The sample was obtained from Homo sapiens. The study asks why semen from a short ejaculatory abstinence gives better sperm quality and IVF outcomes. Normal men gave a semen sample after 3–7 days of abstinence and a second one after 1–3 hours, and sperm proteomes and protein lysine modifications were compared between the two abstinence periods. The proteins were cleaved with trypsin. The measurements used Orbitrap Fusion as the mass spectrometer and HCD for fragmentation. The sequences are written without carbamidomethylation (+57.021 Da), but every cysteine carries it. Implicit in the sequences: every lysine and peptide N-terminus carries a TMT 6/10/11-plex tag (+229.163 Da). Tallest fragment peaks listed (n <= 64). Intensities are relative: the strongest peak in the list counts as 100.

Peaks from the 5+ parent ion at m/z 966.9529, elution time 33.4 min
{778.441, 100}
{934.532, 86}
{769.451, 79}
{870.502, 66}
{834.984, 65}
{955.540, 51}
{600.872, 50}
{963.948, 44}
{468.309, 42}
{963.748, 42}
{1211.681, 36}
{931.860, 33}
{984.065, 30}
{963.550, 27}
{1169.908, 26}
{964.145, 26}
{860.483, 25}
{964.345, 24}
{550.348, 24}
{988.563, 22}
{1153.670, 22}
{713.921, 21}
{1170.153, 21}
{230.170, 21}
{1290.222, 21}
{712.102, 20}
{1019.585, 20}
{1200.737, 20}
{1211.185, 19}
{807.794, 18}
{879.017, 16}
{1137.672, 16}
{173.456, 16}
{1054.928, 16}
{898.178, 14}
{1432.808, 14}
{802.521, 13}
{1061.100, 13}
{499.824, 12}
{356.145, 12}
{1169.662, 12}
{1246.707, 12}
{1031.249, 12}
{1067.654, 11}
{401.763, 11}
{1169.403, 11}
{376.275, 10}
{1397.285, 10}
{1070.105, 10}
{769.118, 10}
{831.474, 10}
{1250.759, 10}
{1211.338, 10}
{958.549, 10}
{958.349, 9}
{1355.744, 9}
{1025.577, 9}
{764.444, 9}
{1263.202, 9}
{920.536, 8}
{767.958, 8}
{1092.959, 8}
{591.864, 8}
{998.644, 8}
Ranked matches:
  QSKPVTTPEEIAQVATISAN[Deamidated]GDKEIGNIISDAMKK [strong, 90%]
  SQKPVTTPEEIAQVATISAN[Deamidated]GDKEIGNIISDAMKK [very weak, 10%]
These differ by one swap of neighbours.
Elemental formula: C197[13C]20H366N47[15N]5O67S | Calculated mass: 4829.7074 Da | Error: +4.3 ppm | Explained intensity: 86% | Bond coverage: 22 of 34 | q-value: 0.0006 | From protein: 60 kDa heat shock protein, mitochondrial (HSPD1, P10809) | Protein positions: 158-192 | Organism: Homo sapiens | Observed mass: 4829.728 Da
Peak identities (top candidate):
| m/z | ion |
|---|---|
| 778.441 | b10++ |
| 934.532 | b13++ |
| 769.451 | y15+++ |
| 870.502 | b12++ |
| 834.984 | b11++ |
| 955.540 | y21+++ |
| 600.872 | b7++ |
| 963.948 | precursor-NH3^5 13C2 |
| 468.309 | y4++ |
| 963.748 | precursor-NH3^5 13C |
| 1211.681 | y16++ 13C |
| 931.860 | y20+++ |
| 984.065 | b14++ |
| 963.550 | precursor-NH3^5 |
| 964.145 | precursor-NH3^5 13C3 |
| 860.483 | y18+++ |
| 550.348 | b6++ |
| 988.563 | y22+++ |
| 1153.670 | y15++ |
| 713.921 | b9++ |
| 230.170 | cleaved tag |
| 1290.222 | y18++ |
| 712.102 | y13+++ |
| 1019.585 | b15++ |
| 1200.737 | b7 |
| 1211.185 | y16++ |
| 807.794 | y16+++ |
| 1137.672 | y6 |
| 1054.928 | y24+++ |
| 898.178 | y19+++ |
| 1432.808 | y21++ |
| 802.521 | b3 |
| 1061.100 | b16-H2O++ |
| 499.824 | b5++ |
| 356.145 | int. PEE |
| 1246.707 | y17++ |
| 1031.249 | y23+++ |
| 1067.654 | y13++ |
| 401.763 | b3++ |
| 376.275 | y1 |
| 1397.285 | y20++ |
| 1070.105 | b16++ |
| 831.474 | y17+++ |
| 1250.759 | y7 |
| 1263.202 | b20++ |
| 767.958 | y10++ |
| 591.864 | b7-H2O++ |
| 998.644 | b5 |